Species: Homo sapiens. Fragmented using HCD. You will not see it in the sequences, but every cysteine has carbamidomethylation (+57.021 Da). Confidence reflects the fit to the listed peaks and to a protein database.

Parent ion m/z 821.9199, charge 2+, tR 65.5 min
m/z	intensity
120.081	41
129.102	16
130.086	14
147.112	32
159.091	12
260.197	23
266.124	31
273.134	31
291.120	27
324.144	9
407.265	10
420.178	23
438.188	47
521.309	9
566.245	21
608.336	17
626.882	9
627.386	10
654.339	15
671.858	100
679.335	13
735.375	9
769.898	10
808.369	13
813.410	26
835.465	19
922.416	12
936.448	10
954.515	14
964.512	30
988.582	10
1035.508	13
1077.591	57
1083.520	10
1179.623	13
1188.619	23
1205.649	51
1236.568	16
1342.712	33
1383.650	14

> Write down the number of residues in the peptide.
The peptide has 13 residues.

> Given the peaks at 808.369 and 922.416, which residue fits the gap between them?
The interval measures 114.047 and matches asparagine (N), residue mass 114.043.

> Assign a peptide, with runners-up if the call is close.
NWHQLENLSNFIK [0.99]

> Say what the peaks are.
120.081 = Imm-F, 129.102 = y1-H2O, 130.086 = y1-NH3, 147.112 = y1, 159.091 = Imm-W, 260.197 = y2, 266.124 = int(HQ), 273.134 = a2, 324.144 = int(WH), 407.265 = y3, 420.178 = b3-H2O, 438.188 = b3, 521.309 = y4, 566.245 = b4, 608.336 = y5, 671.858 = y11++, 679.335 = b5, 808.369 = b6, 813.410 = p-NH3++, 835.465 = y7, 922.416 = b7, 964.512 = y8, 1035.508 = b8, 1077.591 = y9, 1188.619 = y10-NH3, 1205.649 = y10, 1236.568 = b10, 1342.712 = y11, 1383.650 = b11

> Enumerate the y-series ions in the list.
y1, y2, y3, y4, y5, y7, y8, y9, y10 and y11.

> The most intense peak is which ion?
Peak at m/z 671.858, assigned y11++: the last 11 residues (HQLENLSNFIK), charge 2+.